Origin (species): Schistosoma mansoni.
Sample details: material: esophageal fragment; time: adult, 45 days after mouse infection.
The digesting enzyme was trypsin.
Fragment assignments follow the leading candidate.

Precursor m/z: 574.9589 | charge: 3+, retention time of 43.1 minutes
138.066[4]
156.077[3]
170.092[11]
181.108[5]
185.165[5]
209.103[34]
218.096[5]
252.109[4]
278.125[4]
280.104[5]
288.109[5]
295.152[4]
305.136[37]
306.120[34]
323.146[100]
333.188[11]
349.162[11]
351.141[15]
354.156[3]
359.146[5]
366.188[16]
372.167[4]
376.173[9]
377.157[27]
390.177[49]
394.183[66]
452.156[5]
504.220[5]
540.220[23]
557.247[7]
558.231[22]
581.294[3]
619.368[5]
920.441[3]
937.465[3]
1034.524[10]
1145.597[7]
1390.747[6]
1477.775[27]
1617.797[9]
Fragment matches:
ion	m/z
y_3	333.188
y_8	937.465
y_12	1390.747
y_13	1477.775
b_9	1034.524
y_8-17	920.441
a_2	218.096
Sequence: NMSVTRPFTLQDTGR
Posterior probability: 90%
Lower-ranked matches: nothing close
PTMs: none
Formula: C72H119N23O24S
Explained intensity: 11%
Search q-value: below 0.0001
Source protein: C2 domain-containing protein (A0A5K4F3F5)
Protein's organism: Schistosoma mansoni
Stretches of unproven order: N1-M2, V4-P7, F8-T9, L10-D12, T13-R15